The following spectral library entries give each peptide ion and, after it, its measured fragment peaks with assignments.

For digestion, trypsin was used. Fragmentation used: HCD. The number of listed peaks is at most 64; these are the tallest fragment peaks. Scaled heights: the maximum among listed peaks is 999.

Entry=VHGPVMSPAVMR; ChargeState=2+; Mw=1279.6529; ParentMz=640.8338
ProductMz | I | Ion
:--- | :--- | :---
110.072 | 298 | imm. H
127.087 | 18 | int(GP-CO)
129.103 | 20 | 
138.067 | 16 | 
147.114 | 11 | 
155.082 | 35 | int(GP)
158.093 | 11 | y1-NH3
164.118 | 55 | 
166.062 | 396 | 
167.093 | 25 | int(HG-CO)
169.135 | 20 | int(PV-CO)
175.120 | 72 | y1
193.146 | 11 | 
195.089 | 148 | int(HG)
197.130 | 17 | int(PV)
205.074 | 10 | 
209.140 | 189 | a2
220.109 | 250 | 
223.084 | 15 | 
237.136 | 684 | b2
254.152 | 26 | int(GPV)
276.147 | 23 | b3-H2O
289.134 | 17 | y2-NH3
294.157 | 183 | b3
306.161 | 15 | y2
320.137 | 15 | 
391.212 | 15 | b4
490.281 | 12 | b5
494.262 | 13 | y9++
522.253 | 15 | 
556.296 | 28 | y5-NH3
573.320 | 72 | y5
582.298 | 19 | y11-H2O++
591.301 | 215 | y11++
593.315 | 11 | 
596.291 | 25 | 
623.317 | 104 | 
643.329 | 14 | y6-NH3
660.352 | 107 | y6
791.394 | 127 | y7
876.443 | 14 | b9
890.463 | 41 | y8
987.515 | 335 | y9
1026.527 | 15 | y10-H2O
1027.509 | 42 | y10-NH3
1044.536 | 999 | y10
END
Estimated confidence: 0.99

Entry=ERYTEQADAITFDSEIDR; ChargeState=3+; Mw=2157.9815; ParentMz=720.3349
ProductMz | I | Ion
:--- | :--- | :---
110.072 | 570 | 
115.087 | 107 | 
120.081 | 999 | imm. F
129.103 | 974 | 
130.066 | 139 | 
130.087 | 294 | 
136.076 | 706 | imm. Y
143.118 | 169 | 
147.114 | 462 | 
157.134 | 190 | int(AI-CO)
158.093 | 113 | y1-NH3
159.077 | 94 | int(AD-CO)
159.093 | 266 | 
171.114 | 161 | 
173.129 | 120 | 
175.120 | 905 | y1
181.098 | 96 | 
183.150 | 153 | 
185.130 | 108 | int(AI)
185.165 | 129 | 
186.088 | 113 | 
187.071 | 129 | int(AD)
195.092 | 92 | 
197.129 | 132 | int(IT-H2O)
201.125 | 133 | 
207.113 | 165 | 
212.104 | 106 | 
215.140 | 202 | int(IT)
221.129 | 204 | 
226.121 | 92 | 
227.103 | 122 | 
235.108 | 135 | 
244.166 | 242 | 
272.172 | 165 | 
341.222 | 133 | 
403.238 | 87 | y3
497.218 | 90 | b8++
532.263 | 103 | y4
619.308 | 402 | y5
679.306 | 189 | b5
686.356 | 122 | 
702.373 | 96 | 
706.380 | 102 | 
713.374 | 407 | 
734.333 | 453 | y6
787.396 | 89 | 
807.363 | 175 | b6
816.358 | 118 | 
840.435 | 113 | 
878.396 | 102 | b7
880.432 | 117 | 
881.405 | 451 | y7
883.426 | 96 | 
944.420 | 88 | 
964.451 | 87 | y8-H2O
965.500 | 95 | 
982.452 | 754 | y8
993.431 | 595 | b8
1015.468 | 113 | y17++
1044.535 | 91 | 
1064.471 | 504 | b9
1095.534 | 154 | y9
1149.577 | 109 | 
1177.561 | 109 | b10
END
Estimated confidence: 0.99

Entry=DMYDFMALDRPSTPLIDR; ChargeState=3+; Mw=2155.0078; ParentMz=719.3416
ProductMz | I | Ion
:--- | :--- | :---
110.072 | 29 | 
112.087 | 37 | imm. R-NH3
119.050 | 27 | 
120.081 | 217 | imm. F
129.103 | 51 | 
130.087 | 25 | 
136.076 | 806 | imm. Y
147.114 | 47 | 
153.067 | 71 | 
157.135 | 25 | 
158.093 | 34 | y1-NH3
159.060 | 30 | 
171.077 | 771 | 
175.120 | 466 | y1
183.151 | 27 | 
201.124 | 30 | 
219.081 | 999 | a2
221.077 | 42 | 
229.066 | 42 | b2-H2O
233.093 | 29 | 
235.108 | 38 | int(DF-CO)
246.183 | 27 | 
247.076 | 360 | b2
251.098 | 51 | 
255.110 | 28 | 
263.105 | 42 | int(DF)
267.117 | 37 | 
273.121 | 46 | y2-NH3
279.097 | 127 | int(YD)
290.146 | 29 | y2
394.146 | 50 | int(DFM)
410.138 | 58 | b3
426.166 | 50 | int(YDF)
465.183 | 31 | int(DFMA)
525.168 | 47 | b4
527.806 | 393 | y9++
585.319 | 106 | y10++
613.372 | 67 | y5
641.862 | 174 | y11++
677.381 | 476 | y12++
734.374 | 36 | 
742.901 | 502 | y13++
794.416 | 30 | 
816.435 | 700 | y14++
864.949 | 35 | y15-H2O++
873.951 | 701 | y15++
880.487 | 29 | y8-H2O
898.502 | 247 | y8
933.474 | 27 | 
946.480 | 39 | y16-H2O++
955.481 | 793 | y16++
1025.994 | 30 | 
1037.578 | 31 | y9-NH3
1152.601 | 60 | y10-NH3
1179.633 | 35 | 
1265.691 | 34 | y11-NH3
1310.683 | 34 | 
1336.727 | 34 | y12-NH3
1457.770 | 42 | 
1458.747 | 43 | 
1572.755 | 40 | 
1573.795 | 49 | 
1735.848 | 42 | 
1737.839 | 29 | 
END
Estimated confidence: 0.99